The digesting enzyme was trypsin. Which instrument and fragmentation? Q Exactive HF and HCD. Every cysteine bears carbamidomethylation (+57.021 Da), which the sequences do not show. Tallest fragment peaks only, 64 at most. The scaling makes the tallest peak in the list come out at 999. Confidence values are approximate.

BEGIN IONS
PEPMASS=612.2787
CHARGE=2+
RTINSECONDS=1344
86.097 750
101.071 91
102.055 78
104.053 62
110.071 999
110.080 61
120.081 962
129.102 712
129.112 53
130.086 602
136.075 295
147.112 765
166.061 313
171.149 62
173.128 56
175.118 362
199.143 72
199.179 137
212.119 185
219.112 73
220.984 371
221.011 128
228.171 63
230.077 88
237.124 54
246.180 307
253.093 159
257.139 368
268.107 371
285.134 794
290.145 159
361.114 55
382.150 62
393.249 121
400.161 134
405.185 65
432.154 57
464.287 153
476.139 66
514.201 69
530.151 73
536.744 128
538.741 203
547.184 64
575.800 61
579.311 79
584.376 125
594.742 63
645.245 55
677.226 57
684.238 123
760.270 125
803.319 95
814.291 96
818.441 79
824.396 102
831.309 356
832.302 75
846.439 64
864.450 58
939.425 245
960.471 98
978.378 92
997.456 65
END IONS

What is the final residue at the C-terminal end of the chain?
K, that is, lysine.

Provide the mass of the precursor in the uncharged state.
M = (m/z − 1.00728) × 2 = 1222.543 Da.

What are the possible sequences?
FHDNMDAFVK
Posterior probability: 99%

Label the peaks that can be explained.
mz,ion
147.11,y1
246.18,y2
393.25,y3
464.29,y4
579.31,y5
824.40,y7
939.43,y8
538.74,y9^2
285.13,b2
400.16,b3
514.20,b4
645.25,b5
760.27,b6
831.31,b7
978.38,b8
129.10,y1-H2O
130.09,y1-NH3
228.17,y2-H2O
382.15,b3-H2O
814.29,b7-NH3
257.14,a2
219.11,int. AF
230.08,int. DN
253.09,int. HD
361.11,int. DNM
432.15,int. NMDA
104.05,imm M
110.07,imm H
120.08,imm F